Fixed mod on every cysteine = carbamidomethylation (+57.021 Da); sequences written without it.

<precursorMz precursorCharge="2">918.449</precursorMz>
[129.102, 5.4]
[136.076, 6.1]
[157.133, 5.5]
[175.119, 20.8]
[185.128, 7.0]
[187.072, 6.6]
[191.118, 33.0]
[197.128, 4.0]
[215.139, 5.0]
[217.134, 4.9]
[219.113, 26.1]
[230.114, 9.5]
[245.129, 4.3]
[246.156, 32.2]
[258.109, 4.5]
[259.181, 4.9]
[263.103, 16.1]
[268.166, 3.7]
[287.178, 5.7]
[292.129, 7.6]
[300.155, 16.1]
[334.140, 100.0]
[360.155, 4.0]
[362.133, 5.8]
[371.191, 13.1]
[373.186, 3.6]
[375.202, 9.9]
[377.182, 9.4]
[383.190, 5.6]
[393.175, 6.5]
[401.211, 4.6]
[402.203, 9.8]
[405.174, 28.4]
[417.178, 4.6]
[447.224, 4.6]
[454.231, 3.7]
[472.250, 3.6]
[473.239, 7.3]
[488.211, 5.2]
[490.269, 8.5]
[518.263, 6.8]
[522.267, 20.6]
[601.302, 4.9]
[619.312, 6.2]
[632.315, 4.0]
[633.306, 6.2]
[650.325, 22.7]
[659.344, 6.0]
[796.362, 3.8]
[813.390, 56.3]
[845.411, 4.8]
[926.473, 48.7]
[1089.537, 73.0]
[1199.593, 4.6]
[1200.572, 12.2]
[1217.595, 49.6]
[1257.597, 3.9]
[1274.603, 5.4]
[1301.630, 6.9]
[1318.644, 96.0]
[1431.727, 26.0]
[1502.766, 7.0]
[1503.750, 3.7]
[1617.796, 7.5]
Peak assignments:
175.119: y1
246.156: y2
375.202: y3
522.267: y4
650.325: y5
813.390: y6
926.473: y7
1089.537: y8
1217.595: y9
1318.644: y10
1431.727: y11
1502.766: y12
1617.796: y13
219.113: b2
334.140: b3
405.174: b4
518.263: b5
619.312: b6
632.315: y5-H2O
796.362: y6-NH3
1199.593: y9-H2O
1200.572: y9-NH3
601.302: b6-H2O
191.118: a2
377.182: a4
490.269: a5
157.133: AL-CO internal
185.128: AL internal
187.072: DA internal
197.128: LT-H2O internal
215.139: LT internal
230.114: TQ internal
263.103: FD internal
292.129: QY internal
300.155: DAL internal
393.175: TQY internal
447.224: FDAL internal
136.076: immonium Y
Putative peptide: AFDALTQYLYQFEAR, 99%
PTMs: none; Chemical formula: C86H122N20O25; Calculated monoisotopic mass: 1834.8890 Da; Species: Dreissena polymorpha; Measured neutral mass: 1834.883 Da

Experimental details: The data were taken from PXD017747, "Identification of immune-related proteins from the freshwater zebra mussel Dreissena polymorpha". The biological source of the sample is Dreissena polymorpha. For digestion, trypsin was used. What were the spectra measured on? Q Exactive HF.